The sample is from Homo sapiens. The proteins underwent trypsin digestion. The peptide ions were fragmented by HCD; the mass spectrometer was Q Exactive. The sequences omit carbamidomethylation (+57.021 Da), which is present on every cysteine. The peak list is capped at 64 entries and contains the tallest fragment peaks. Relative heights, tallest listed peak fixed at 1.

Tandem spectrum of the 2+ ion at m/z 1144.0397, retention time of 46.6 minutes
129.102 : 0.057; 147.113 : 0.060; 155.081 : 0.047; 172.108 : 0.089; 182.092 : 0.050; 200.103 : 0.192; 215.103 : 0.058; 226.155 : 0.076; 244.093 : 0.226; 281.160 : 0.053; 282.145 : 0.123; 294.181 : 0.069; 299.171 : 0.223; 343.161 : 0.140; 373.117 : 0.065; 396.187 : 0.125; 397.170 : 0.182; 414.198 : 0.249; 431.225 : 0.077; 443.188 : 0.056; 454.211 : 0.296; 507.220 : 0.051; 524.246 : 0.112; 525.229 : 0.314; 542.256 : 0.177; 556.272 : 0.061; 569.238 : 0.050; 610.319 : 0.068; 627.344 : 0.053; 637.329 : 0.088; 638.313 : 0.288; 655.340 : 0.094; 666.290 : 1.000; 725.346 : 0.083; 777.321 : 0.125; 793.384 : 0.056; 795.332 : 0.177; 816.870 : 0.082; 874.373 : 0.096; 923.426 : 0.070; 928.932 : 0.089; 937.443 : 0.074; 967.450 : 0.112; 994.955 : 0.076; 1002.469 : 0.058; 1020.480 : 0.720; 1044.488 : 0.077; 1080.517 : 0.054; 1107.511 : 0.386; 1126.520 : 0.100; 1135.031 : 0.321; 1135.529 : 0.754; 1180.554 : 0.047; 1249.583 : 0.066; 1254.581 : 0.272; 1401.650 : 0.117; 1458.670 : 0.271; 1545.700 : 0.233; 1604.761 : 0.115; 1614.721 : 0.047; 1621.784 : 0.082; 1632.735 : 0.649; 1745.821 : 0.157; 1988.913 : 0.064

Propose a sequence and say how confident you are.
1. QAVDQISSGFFSPKEPDCFK, 99%

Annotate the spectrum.
y1 147.113
y2 294.181
y3 454.211
y4 569.238
y5 666.290
y6 795.332
y7 923.426
y8 1020.480
y9 1107.511
y10 1254.581
y11 1401.650
y12 1458.670
y13 1545.700
y14 1632.735
y14++ 816.870
y15 1745.821
y16++ 937.443
y17 1988.913
y17++ 994.955
y18++ 1044.488
b2 200.103
b3 299.171
b4 414.198
b5 542.256
b6 655.340
b11 1180.554
b15 1621.784
y1-H2O 129.102
y6-H2O 777.321
y8-H2O 1002.469
y14-H2O 1614.721
y16-NH3++ 928.932
b2-H2O 182.092
b3-H2O 281.160
b3-NH3 282.145
b4-H2O 396.187
b4-NH3 397.170
b5-H2O 524.246
b5-NH3 525.229
b6-H2O 637.329
b6-NH3 638.313
b7-NH3 725.346
b12-H2O 1249.583
b15-NH3 1604.761
a2 172.108
a6 627.344
p-H2O++ 1135.031
p-NH3++ 1135.529
int VD 215.103
int PK 226.155
int DQ 244.093
int VDQ 343.161
int PDC 373.117

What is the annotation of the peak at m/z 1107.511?
The ion y9 gives the peak at m/z 1107.511; it corresponds to the last 9 residues (SPKEPDCFK), charge 1+.

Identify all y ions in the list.
y1, y2, y3, y4, y5, y6, y7, y8, y9, y10, y11, y12, y13, y14, y15, y16, y17 and y18.